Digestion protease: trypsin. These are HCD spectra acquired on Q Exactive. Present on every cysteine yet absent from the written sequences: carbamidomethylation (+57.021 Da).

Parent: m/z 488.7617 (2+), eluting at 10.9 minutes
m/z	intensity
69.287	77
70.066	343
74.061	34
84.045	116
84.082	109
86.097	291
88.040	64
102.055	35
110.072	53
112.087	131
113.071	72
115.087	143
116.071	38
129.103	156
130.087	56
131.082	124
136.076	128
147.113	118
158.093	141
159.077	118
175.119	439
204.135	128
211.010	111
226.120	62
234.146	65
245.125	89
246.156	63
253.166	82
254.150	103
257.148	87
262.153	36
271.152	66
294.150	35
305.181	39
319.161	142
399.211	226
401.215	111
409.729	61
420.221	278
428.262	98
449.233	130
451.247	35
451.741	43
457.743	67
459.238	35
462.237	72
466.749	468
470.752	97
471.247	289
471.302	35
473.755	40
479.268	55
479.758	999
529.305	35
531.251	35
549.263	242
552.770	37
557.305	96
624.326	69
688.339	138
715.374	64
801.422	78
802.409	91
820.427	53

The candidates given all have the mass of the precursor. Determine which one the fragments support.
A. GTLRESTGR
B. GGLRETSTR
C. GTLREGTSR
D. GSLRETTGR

Answer: C

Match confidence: 99%
Identified fragments:
y1: 175.119
y2: 262.153
y4: 420.221
y5: 549.263
y7++: 409.729
b2: 159.077
b4: 428.262
b5: 557.305
b7: 715.374
b8: 802.409
y1-NH3: 158.093
y2-NH3: 245.125
y5-H2O: 531.251
y6-NH3: 688.339
y7-NH3: 801.422
y7-NH3++: 401.215
y8-H2O++: 451.247
y8-NH3++: 451.741
b3-H2O: 254.150
a2: 131.082
precursor-H2O++: 479.758
immonium T: 74.061
immonium E-H2O: 84.045
immonium L/I: 86.097
immonium E: 102.055
immonium R-NH3: 112.087